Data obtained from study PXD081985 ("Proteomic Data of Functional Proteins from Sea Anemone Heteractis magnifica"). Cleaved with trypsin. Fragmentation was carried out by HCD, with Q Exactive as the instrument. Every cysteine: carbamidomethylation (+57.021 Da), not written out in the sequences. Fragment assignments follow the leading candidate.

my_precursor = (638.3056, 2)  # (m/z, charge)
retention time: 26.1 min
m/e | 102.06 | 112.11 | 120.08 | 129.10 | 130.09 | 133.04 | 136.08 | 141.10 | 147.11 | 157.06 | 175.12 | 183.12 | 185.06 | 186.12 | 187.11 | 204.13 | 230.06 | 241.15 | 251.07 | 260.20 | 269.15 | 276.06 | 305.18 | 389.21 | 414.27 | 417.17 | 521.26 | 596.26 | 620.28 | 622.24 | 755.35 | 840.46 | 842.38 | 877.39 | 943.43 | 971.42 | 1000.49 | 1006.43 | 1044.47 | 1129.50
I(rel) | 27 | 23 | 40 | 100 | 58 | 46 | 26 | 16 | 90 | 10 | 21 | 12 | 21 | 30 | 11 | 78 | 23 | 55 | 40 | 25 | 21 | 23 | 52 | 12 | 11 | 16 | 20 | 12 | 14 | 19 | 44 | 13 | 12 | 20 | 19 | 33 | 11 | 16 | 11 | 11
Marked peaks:
y1 147.11
y2 204.13
y3 305.18
y5 521.26
b1 183.12
b5 755.35
b6 842.38
b7 971.42
b9 1129.50
y1-H2O 129.10
y1-NH3 130.09
y2-H2O 186.12
y2-NH3 187.11
a7 943.43
imm. E 102.06
imm. F 120.08
imm. Y 136.08
Peptide matches:
* [Delta:H(2)C(2)]-RFYFDSETGK: good
Modifications: an acetaldehyde adduct on the N-terminus; Calculated mass: 1274.5932 Da; Error: +2.7 ppm; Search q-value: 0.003; Observed mass: 1274.597 Da